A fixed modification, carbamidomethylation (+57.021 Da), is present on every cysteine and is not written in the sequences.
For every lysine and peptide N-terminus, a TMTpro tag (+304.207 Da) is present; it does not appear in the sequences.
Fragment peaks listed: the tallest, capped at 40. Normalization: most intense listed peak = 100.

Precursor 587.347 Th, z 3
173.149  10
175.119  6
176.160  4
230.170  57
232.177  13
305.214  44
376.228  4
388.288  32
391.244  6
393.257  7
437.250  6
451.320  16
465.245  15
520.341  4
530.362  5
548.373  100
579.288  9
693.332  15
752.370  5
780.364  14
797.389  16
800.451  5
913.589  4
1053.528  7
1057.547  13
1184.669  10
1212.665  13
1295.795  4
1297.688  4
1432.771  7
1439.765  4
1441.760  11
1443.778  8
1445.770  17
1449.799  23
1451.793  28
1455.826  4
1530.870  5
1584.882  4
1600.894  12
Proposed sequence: CNNSKPK [99%]
Modified residues: only the fixed ones
Molecular formula: C57[13C]21H133N15[15N]6O21S
Calculated monoisotopic mass: 1759.0232 Da
Bonds covered: 6 of 6
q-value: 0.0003
Protein match: Tyrosine-protein phosphatase non-receptor type 11 (PTPN11, Q06124)
Measured neutral mass: 1759.019 Da
Residues whose order the peaks leave open: none
Explained peaks: whole tag (305.214); a1 (437.250); y1 (451.320); b1 (465.245); y2-H2O (530.362); y2 (548.373); b2 (579.288); b3 (693.332); a4 (752.370); b4 (780.364); a5 (1184.669); b5 (1212.665); y6 (1295.795)

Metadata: organism=Homo sapiens. The sample: strain: HepaRG. Digestion of the proteins employed trypsin.